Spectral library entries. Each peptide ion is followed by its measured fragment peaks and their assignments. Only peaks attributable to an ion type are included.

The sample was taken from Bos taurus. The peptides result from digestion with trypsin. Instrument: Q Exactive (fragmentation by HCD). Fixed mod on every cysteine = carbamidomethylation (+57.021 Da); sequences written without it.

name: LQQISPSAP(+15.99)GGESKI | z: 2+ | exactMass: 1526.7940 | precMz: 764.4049
[201.123, 9] "IS internal"
[214.155, 35] "a2"
[224.138, 7] "b2-H2O"
[225.122, 28] "b2-NH3"
[242.150, 98] "b2"
[257.124, 14] "QQ internal"
[311.171, 8] "QIS-H2O internal"
[329.180, 15] "QIS internal"
[347.227, 13] "y3"
[353.181, 14] "b3-NH3"
[370.209, 84] "b3"
[422.211, 38] "y9-H2O^2"
[457.240, 8] "QQIS internal"
[483.289, 21] "b4"
[533.291, 10] "y5"
[590.324, 9] "y6"
[634.820, 22] "y13-H2O^2"
[703.361, 69] "y7"
[755.392, 40] "prec-H2O^2"
[755.888, 54] "prec-NH3^2"
[756.374, 61] "y8-H2O"
[774.393, 13] "y8"
[958.484, 100] "y10"
[1028.486, 10] "y11-NH3"
[1045.516, 99] "y11"
[1158.608, 40] "y12"
[1269.616, 29] "y13-NH3"
[1286.652, 54] "y13"
$$$$
Reliability: highly likely, 90%

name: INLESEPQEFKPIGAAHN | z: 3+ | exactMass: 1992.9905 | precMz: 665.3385
[200.139, 24] "a2"
[211.107, 20] "b2-NH3"
[228.134, 95] "b2"
[270.119, 23] "y2"
[341.217, 16] "b3"
[469.212, 16] "y5"
[654.839, 100] "y12^2"
[679.351, 48] "y7"
[762.875, 43] "y14^2"
[807.452, 14] "y8"
[818.399, 15] "y15-H2O^2"
[818.889, 10] "y15-NH3^2"
[827.383, 34] "y15^2"
[875.421, 12] "y16-NH3^2"
[883.941, 25] "y16^2"
[954.517, 12] "y9"
[1308.666, 23] "y12"
$$$$
Reliability: almost certain, 99%